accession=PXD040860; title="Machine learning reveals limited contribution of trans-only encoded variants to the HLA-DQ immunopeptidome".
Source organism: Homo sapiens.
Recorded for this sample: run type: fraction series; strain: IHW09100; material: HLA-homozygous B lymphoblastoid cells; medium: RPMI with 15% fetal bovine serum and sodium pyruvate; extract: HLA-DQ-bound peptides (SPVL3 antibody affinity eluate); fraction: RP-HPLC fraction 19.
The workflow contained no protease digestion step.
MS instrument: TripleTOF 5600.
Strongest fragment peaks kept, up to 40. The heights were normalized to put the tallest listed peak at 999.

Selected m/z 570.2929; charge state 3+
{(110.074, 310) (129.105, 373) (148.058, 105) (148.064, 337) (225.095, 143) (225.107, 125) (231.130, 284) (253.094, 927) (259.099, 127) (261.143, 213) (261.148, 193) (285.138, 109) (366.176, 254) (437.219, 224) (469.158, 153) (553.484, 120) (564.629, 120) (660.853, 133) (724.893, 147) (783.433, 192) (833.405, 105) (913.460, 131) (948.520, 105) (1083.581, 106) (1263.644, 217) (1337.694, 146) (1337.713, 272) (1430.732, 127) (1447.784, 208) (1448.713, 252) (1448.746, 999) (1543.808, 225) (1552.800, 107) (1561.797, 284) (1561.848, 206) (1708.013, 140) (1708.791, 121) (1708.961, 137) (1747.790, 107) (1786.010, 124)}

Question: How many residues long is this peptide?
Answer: Peptide length = 15 residues.

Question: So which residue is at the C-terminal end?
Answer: It is glutamate (E).

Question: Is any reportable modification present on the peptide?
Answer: None to report.

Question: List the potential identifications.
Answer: DHLAVKHFSVEGQLE (confidence 99%)

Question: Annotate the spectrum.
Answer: 253.09 [b2], 110.07 [H immonium], 1561.80 [b14], 366.18 [b3], 1448.71 [b13], 1543.81 [b14-18], 437.22 [b4], 1263.64 [b11], 261.14 [y2], 783.43 [b7-18], 724.89 [b13^2+], 225.10 [a2], 660.85 [b12^2+], 1430.73 [b13-18], 564.63 [p-17^3+], 285.14 [int. HF], 148.06 [y1], 948.52 [b8]

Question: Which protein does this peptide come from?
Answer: Heat shock protein HSP 90-alpha A2 (HSP90AA2P, Q14568), residues 321 to 335 (not unique: other genes encoding it, 4).

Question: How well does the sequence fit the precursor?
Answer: Error -0.7 ppm vs. calculated m/z 570.2933.

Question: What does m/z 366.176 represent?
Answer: mz=366.176; ion=b3; description=the first 3 residues (DHL), charge 1+